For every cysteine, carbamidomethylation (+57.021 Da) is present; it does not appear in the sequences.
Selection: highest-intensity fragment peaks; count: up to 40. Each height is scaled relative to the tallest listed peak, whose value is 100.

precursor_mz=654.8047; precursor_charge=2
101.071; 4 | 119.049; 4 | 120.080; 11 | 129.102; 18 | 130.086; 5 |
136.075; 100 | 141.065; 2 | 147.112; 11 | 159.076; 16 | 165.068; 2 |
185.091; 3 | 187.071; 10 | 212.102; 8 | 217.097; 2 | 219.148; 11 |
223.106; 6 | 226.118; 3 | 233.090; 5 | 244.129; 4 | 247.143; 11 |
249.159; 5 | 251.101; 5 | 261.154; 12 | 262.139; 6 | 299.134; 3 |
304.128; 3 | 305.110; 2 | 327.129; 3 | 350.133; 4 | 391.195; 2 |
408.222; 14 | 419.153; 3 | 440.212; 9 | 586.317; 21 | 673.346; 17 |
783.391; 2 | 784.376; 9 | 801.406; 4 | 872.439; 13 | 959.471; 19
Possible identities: {"DAYSAQSPNIDK": "uncertain", "DAYSAQSPNLDK": "uncertain"}
Ions assigned (first sequence): 101.071 immonium Q, 129.102 y1-H2O, 130.086 y1-NH3, 136.075 immonium Y, 147.112 y1, 159.076 a2, 185.091 int SP, 187.071 b2, 212.102 int PN, 223.106 int YS-CO, 233.090 int YS-H2O, 244.129 y2-H2O, 251.101 int YS, 262.139 y2, 299.134 int SPN, 350.133 b3, 419.153 b4-H2O, 440.212 int PNID, 586.317 y5, 673.346 y6, 783.391 y7-H2O, 784.376 y7-NH3, 801.406 y7, 872.439 y8, 959.471 y9

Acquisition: Digestion: trypsin. Instrument | Q Exactive. Charge deconvolution was applied to those fragments whose charge was readable.